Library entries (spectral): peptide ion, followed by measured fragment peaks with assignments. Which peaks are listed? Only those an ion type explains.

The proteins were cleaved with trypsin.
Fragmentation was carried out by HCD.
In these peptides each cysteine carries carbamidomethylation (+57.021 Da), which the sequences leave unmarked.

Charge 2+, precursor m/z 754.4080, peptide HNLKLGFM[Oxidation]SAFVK
110.072 = 70 (imm H)
120.081 = 30 (imm F)
129.103 = 40 (y1-H2O)
130.087 = 13 (y1-NH3)
147.113 = 28 (y1)
234.099 = 4 (b2-H2O)
235.082 = 17 (b2-NH3)
246.181 = 20 (y2)
252.109 = 100 (b2)
347.183 = 41 (b3-H2O)
365.193 = 24 (b3)
393.248 = 12 (y3)
493.288 = 7 (b4)
588.364 = 6 (b5-H2O)
722.410 = 16 (prec-CH4SO^2)
838.446 = 21 (y8-CH4SO)
845.422 = 5 (y7)
902.444 = 17 (y8)
951.528 = 20 (y9-CH4SO)
1015.526 = 18 (y9)
1079.624 = 19 (y10-CH4SO)
1143.626 = 13 (y10)
1192.710 = 15 (y11-CH4SO)
1193.707 = 15 (y11-CH4SO iso1)
1256.706 = 6 (y11)
1306.746 = 6 (y12-CH4SO)
Match confidence: 99%

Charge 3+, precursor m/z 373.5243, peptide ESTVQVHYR
101.071 = 13 (imm Q)
102.056 = 13 (a1)
110.072 = 38 (imm H)
136.076 = 6 (imm Y)
158.093 = 8 (y1-NH3)
173.129 = 80 (int TV-CO)
175.119 = 54 (y1)
183.113 = 24 (int TV-H2O)
189.087 = 13 (a2)
199.072 = 11 (b2-H2O)
200.140 = 14 (int VQ-CO)
201.124 = 13 (int TV)
228.135 = 29 (int VQ)
237.135 = 8 (int VH)
238.125 = 28 (y3^2)
287.658 = 7 (y4^2)
320.172 = 6 (y2-H2O)
321.155 = 6 (y2-NH3)
338.182 = 61 (y2)
343.174 = 41 (y5-NH3^2)
351.688 = 8 (y5^2)
401.222 = 16 (y6^2)
458.216 = 8 (y3-NH3)
475.242 = 100 (y3)
574.310 = 83 (y4)
685.343 = 22 (y5-NH3)
702.369 = 75 (y5)
801.437 = 9 (y6)
Match confidence: 99%

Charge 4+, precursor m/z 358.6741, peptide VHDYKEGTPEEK
102.056 = 15 (imm E)
110.072 = 76 (imm H)
129.103 = 100 (y1-H2O)
130.087 = 47 (y1-NH3)
136.076 = 22 (imm Y)
147.113 = 55 (y1)
169.061 = 13 (int EG-H2O)
187.072 = 4 (int EG)
199.108 = 10 (int TP)
209.140 = 14 (a2)
227.103 = 26 (int PE)
237.135 = 73 (b2)
242.624 = 5 (y4-H2O^2)
251.630 = 20 (y4^2)
253.094 = 34 (int HD)
258.146 = 53 (y2-H2O)
276.156 = 24 (y2)
334.151 = 6 (b3-H2O)
352.162 = 75 (b3)
356.146 = 13 (int PEE)
387.188 = 88 (y3-H2O)
405.197 = 6 (y3)
487.231 = 5 (a4)
502.252 = 29 (y4)
515.227 = 15 (b4)
532.252 = 35 (y9-NH3^2)
Match confidence: 99%

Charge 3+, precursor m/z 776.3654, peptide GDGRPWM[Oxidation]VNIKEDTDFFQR
101.071 = 6 (imm Q)
120.081 = 90 (imm F)
159.092 = 8 (imm W)
175.119 = 38 (y1)
200.139 = 9 (int NI-CO)
214.119 = 6 (int VN)
228.134 = 11 (int NI)
386.177 = 20 (b4)
450.245 = 6 (y3)
593.280 = 6 (y9^2)
597.316 = 58 (y4)
669.305 = 6 (b6)
712.341 = 9 (y5)
813.386 = 46 (y6)
887.422 = 9 (a8)
915.408 = 9 (b8)
928.415 = 48 (y7)
965.459 = 23 (b9-CH4SO)
1011.452 = 20 (b9-H2O)
1029.458 = 29 (b9)
1039.442 = 17 (y8-H2O)
1057.457 = 100 (y8)
1078.539 = 18 (b10-CH4SO)
1114.540 = 19 (a10)
1142.544 = 18 (b10)
1185.554 = 59 (y9)
1298.641 = 8 (y10)
Match confidence: 99%